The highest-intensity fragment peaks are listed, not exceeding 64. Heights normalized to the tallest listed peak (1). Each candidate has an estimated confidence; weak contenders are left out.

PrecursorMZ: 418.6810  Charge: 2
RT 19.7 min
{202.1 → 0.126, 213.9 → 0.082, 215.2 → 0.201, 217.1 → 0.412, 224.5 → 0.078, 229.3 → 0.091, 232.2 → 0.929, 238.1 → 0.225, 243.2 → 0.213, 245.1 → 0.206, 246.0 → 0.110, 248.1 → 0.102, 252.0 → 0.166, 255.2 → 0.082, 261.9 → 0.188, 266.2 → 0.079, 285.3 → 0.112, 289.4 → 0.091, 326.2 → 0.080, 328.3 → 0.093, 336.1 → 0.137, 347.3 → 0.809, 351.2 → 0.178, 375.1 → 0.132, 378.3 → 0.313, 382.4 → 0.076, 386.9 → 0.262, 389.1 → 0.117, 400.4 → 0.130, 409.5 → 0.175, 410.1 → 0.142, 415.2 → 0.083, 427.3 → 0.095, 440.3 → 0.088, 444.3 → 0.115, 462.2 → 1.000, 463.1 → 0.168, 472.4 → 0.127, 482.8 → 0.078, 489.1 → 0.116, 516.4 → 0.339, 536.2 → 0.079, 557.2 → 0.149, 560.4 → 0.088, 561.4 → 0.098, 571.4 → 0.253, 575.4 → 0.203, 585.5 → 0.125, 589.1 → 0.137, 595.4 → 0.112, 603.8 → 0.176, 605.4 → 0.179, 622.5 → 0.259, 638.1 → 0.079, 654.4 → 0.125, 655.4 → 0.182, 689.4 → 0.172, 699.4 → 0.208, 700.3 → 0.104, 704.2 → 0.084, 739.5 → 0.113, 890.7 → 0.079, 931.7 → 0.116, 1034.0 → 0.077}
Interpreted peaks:
ion	m/z
y2-NH3	215.2
y2	232.2
b2-NH3	245.1
a3 or y3	347.3
b3	375.1
y4	462.2
y4 iso1	463.1
y5	575.4
b5	605.4
y6	689.4
Top candidate: M(ox)NIDDGR
Confidence: 99%
PTMs: oxidation on M1 | Chemical formula: C31H53N11O14S | Calculated mass: 835.3494 Da | Intensity explained: 35% | Backbone bonds with an ion: 4 of 6 | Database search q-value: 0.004

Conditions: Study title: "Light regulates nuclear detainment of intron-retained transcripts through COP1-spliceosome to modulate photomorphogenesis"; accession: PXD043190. In terms of species, the sample is from Arabidopsis thaliana. Sample details: genotype: DCS4 overexpression (Flag tag); treatment: immunoprecipitation bait DCS4 (Flag tag). Protease: trypsin. Fragmentation was carried out by HCD, with Orbitrap Fusion as the instrument. Fragment masses are of low resolution, good to about 0.5 m/z.